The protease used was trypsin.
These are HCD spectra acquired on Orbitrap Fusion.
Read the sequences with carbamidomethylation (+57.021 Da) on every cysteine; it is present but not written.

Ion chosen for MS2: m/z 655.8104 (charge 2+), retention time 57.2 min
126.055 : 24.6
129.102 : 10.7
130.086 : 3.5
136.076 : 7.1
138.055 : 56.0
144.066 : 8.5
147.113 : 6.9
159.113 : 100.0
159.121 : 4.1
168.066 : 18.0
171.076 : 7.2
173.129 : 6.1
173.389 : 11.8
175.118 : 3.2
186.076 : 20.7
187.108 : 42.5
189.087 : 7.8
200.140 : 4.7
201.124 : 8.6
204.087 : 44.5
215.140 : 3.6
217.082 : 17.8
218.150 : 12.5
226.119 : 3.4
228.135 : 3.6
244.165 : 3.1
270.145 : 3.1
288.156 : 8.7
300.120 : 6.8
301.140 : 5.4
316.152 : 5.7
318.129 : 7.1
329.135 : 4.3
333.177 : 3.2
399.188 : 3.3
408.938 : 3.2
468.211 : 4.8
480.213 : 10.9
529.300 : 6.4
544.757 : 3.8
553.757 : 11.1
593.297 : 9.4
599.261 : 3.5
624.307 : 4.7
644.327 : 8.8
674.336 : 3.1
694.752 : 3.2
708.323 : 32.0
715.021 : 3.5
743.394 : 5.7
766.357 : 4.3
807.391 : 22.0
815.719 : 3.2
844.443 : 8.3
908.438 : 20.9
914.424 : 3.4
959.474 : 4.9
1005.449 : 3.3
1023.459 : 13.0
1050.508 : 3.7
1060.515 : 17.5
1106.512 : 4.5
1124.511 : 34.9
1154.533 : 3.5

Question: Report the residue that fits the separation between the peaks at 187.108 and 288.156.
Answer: Measured gap 101.048 versus residue mass 101.048: a match to threonine (T).

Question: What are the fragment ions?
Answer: y1 at 147.113 | y2 at 218.150 | y3 at 333.177 | y4 at 480.213 | y5 at 593.297 | y6 at 708.323 | y7 at 807.391 | y8 at 908.438 | y9 at 1023.459 | y10 at 1124.511 | b2 at 187.108 | b3 at 288.156 | y1-H2O at 129.102 | y1-NH3 at 130.086 | y2-H2O at 200.140 | y2-NH3 at 201.124 | y3-NH3 at 316.152 | y5-CH4SO at 529.300 | y6-CH4SO at 644.327 | y7-CH4SO at 743.394 | y8-CH4SO at 844.443 | y9-CH4SO at 959.474 | y9-H2O at 1005.449 | y10-CH4SO at 1060.515 | y10-H2O at 1106.512 | y10-H2O^2 at 553.757 | b3-H2O at 270.145 | a2 at 159.113 | internal-TD-CO at 189.087 | internal-TD at 217.082 | internal-TDT-H2O at 300.120 | internal-TDT at 318.129

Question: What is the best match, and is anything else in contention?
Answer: SVTDTVDIM[Oxidation]DAK 99%

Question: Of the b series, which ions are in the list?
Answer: b2 and b3.

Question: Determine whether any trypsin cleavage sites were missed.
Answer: Count: 0.

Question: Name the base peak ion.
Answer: Identity of m/z 159.113: a2 - the first 2 residues (SV), charge 1+, minus CO.

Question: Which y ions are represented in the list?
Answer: y1, y2, y3, y4, y5, y6, y7, y8, y9 and y10.